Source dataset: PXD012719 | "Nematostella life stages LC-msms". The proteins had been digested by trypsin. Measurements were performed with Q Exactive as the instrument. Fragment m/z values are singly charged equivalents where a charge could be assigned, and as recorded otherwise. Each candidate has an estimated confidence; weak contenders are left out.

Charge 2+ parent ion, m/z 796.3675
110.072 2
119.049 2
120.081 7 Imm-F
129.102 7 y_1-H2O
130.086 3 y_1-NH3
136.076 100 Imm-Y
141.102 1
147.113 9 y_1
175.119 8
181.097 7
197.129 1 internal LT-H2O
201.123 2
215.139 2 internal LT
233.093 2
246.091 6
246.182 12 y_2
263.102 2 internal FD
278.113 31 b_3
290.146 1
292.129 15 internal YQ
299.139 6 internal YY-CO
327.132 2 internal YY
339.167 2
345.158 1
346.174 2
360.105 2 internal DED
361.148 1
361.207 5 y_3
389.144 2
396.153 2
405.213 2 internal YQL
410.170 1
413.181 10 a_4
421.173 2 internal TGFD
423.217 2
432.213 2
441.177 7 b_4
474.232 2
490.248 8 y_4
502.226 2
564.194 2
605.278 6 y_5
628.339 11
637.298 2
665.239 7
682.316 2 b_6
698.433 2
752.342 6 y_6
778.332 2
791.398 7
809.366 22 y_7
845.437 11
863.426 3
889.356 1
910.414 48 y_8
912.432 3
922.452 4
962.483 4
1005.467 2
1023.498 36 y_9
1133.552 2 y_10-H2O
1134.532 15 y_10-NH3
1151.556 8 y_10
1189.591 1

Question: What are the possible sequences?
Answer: GGYYQLTGFDEDVK, probability 99%